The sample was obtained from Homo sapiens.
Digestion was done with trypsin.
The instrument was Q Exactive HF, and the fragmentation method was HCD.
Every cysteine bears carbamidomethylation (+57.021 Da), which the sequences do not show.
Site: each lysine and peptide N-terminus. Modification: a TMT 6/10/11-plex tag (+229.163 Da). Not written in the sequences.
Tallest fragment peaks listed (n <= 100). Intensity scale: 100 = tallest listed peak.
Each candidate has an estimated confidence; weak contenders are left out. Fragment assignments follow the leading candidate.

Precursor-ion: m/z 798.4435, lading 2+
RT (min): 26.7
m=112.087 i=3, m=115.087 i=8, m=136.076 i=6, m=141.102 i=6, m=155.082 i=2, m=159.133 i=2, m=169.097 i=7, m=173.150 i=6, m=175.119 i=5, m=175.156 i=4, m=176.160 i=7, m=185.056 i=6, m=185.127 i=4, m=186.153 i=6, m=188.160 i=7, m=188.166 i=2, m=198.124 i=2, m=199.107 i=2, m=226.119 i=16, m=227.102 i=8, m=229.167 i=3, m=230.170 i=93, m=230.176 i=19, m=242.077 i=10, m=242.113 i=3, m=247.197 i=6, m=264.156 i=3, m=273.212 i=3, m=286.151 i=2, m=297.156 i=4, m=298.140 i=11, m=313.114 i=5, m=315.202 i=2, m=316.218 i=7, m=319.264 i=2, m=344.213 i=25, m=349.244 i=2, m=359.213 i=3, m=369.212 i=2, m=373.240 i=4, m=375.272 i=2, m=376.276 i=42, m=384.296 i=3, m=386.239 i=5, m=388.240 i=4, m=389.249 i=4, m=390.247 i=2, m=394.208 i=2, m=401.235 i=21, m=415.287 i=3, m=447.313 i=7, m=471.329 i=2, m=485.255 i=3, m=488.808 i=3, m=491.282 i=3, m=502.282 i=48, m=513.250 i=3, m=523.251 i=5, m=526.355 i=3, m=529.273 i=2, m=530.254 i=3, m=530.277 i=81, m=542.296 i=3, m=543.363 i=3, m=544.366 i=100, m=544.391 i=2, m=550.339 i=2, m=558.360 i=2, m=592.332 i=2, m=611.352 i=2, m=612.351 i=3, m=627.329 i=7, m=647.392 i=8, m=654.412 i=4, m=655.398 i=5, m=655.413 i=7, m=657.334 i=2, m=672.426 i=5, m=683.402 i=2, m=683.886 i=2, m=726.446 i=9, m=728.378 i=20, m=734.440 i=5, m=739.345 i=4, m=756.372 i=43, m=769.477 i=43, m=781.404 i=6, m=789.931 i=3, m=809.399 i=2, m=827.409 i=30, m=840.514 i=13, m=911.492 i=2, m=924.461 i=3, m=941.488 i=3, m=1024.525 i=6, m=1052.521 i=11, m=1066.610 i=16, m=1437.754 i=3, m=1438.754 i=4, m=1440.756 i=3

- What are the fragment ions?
  141.102	int(AP-CO)
169.097	int(AP)
198.124	int(PQ-CO)
199.107	int(EP-CO)
226.119	int(PQ)
227.102	int(EP)
230.170	whole tag
297.156	int(APQ)
298.140	int(PEA)
316.218	a1
344.213	b1
373.240	a2
376.276	y1
394.208	int(APQP)
401.235	b2
447.313	y2
502.282	a3
513.250	b3-NH3
523.251	int(PEAPQ)
526.355	y3-H2O
530.277	b3
544.366	y3
627.329	b4
654.412	y4-H2O
655.398	y4-NH3
672.426	y4
728.378	a5
739.345	b5-NH3
756.372	b5
769.477	y5
789.931	parent-NH3^2
809.399	b6-H2O
827.409	b6
840.514	y6
924.461	b7
1024.525	a8
1052.521	b8
1066.610	y8

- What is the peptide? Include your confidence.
  NGEPEAPQPAK (99%)